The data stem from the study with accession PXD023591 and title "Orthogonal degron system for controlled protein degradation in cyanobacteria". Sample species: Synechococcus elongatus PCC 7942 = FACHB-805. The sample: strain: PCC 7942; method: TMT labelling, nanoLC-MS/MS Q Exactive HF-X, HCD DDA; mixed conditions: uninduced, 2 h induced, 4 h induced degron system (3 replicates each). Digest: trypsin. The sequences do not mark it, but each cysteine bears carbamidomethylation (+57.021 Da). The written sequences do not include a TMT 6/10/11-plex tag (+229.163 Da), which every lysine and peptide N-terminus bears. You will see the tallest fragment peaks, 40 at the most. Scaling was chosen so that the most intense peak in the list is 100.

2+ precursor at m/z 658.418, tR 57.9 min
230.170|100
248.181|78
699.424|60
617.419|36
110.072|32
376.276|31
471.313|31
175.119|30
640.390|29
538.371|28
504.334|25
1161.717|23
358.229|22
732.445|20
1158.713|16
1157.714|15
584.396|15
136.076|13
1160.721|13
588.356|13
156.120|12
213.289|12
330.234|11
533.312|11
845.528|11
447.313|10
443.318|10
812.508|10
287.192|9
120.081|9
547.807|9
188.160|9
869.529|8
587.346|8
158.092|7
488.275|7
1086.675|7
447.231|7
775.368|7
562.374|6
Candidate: GALIDIGAK
Confidence in the match: secure
Formula: C54[13C]8H108N12[15N]2O16
Calculated mass: 1314.8277 Da
Cleavages seen: 8 of 8
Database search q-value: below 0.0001
Source protein: Small ribosomal subunit protein bS1 (rpsA, P46228)
Protein's organism: Synechococcus sp.
Precursor neutral mass: 1314.821 Da
Explained peaks: intact tag = 230.170, b1 = 287.192, a2 = 330.234, b2 = 358.229, y1 = 376.276, a3 = 443.318, y2 = 447.313, b3 = 471.313, y3 = 504.334, b4 = 584.396, y4 = 617.419, b5 = 699.424, y5 = 732.445, b6 = 812.508, y6 = 845.528, b7 = 869.529